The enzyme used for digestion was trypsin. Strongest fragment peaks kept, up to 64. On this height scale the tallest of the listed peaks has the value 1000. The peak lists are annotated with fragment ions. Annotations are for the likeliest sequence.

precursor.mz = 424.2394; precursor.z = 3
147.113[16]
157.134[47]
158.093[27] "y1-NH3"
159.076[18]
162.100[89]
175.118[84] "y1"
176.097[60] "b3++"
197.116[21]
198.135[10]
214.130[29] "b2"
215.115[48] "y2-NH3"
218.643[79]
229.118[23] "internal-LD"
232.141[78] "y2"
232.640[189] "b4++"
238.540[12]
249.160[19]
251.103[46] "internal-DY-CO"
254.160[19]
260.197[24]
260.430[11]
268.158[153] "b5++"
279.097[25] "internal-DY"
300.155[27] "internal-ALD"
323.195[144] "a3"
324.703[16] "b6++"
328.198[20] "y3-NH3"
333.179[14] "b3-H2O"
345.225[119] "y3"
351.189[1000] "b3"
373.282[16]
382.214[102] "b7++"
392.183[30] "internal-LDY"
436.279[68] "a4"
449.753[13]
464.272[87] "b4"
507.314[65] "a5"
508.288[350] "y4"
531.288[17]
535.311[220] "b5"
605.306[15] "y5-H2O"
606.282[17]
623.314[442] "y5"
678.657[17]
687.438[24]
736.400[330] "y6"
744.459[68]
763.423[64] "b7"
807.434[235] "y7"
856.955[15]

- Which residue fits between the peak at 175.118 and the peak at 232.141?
  Measured gap 57.023 versus residue mass 57.021: a match to glycine (G).

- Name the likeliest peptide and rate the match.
  RGHIALDYLGR - confident, 99%

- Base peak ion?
  m/z 351.189 is b3: the first 3 residues (RGH), charge 1+.